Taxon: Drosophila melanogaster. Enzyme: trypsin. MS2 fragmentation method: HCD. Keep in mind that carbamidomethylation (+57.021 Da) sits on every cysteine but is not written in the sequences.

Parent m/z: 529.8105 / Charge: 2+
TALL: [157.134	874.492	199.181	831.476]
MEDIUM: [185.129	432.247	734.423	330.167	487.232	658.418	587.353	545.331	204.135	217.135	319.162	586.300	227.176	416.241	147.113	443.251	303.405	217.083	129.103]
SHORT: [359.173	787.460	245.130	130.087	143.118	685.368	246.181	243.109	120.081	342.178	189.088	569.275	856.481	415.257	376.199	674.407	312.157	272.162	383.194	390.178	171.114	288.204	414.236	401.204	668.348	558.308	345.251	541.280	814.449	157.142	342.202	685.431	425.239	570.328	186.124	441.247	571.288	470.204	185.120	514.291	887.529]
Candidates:
- AISELILDGK, firm, 99%
Modified residues: none
Order not shown by the fragments: A1-I2
Fragment matches:
ion	m/z
y1 +K	147.113
y2 +G	204.135
y3 +D	319.162
y4 +L	432.247
y5 +I	545.331
y6 +L	658.418
y7 +E	787.460
y8 +S	874.492
b2 +AI	185.129
b3 +S	272.162
b4 +E	401.204
b5 +L	514.291
y1-H2O	129.103
y1-NH3	130.087
y2-H2O	186.124
y4-H2O	414.236
y8-H2O	856.481
b4-H2O	383.194
a2	157.134
internal SE-CO	189.088
internal LI-CO	199.181
internal SE	217.083
internal LI	227.176
internal ISE-H2O	312.157
internal ISE	330.167
internal ILD	342.202
internal ISEL	443.251